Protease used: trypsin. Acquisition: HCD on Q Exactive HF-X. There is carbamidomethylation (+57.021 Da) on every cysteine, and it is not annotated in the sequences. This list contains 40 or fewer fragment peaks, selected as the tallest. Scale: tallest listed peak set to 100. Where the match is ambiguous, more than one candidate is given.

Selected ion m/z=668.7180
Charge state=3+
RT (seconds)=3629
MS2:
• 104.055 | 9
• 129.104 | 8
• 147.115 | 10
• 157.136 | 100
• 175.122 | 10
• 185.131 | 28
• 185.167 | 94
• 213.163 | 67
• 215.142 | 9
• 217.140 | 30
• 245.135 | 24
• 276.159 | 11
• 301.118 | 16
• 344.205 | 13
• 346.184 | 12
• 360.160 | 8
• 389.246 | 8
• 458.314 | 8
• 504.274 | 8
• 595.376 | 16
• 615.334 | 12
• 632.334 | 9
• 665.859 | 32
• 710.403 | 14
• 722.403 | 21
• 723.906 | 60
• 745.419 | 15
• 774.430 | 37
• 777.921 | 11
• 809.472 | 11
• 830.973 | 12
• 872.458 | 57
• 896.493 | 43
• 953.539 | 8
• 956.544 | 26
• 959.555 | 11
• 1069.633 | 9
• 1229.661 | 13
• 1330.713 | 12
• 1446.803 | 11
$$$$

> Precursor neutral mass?
In daltons, 2003.132, from (m/z − 1.00728) × 3.

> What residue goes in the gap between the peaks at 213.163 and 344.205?
The gap comes to 131.042. The residue that fits is methionine (M), residue mass 131.040.

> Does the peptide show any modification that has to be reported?
None.

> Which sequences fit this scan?
VLMITPFDKTIIQDIEK
How sure: near certain
Competing matches: -

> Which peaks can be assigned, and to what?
{"104.055": "imm M", "129.104": "y1-H2O", "147.115": "y1", "185.167": "a2", "213.163": "b2", "215.142": "internal IT", "217.140": "internal LM-CO", "245.135": "internal LM", "276.159": "y2", "344.205": "b3", "346.184": "internal MIT", "360.160": "internal PFD", "389.246": "y3", "504.274": "y4", "632.334": "y5", "723.906": "y12²⁺", "745.419": "y6", "774.430": "y13²⁺", "830.973": "y14²⁺", "896.493": "y15²⁺", "959.555": "y8", "1069.633": "y9-H2O", "1446.803": "y12"}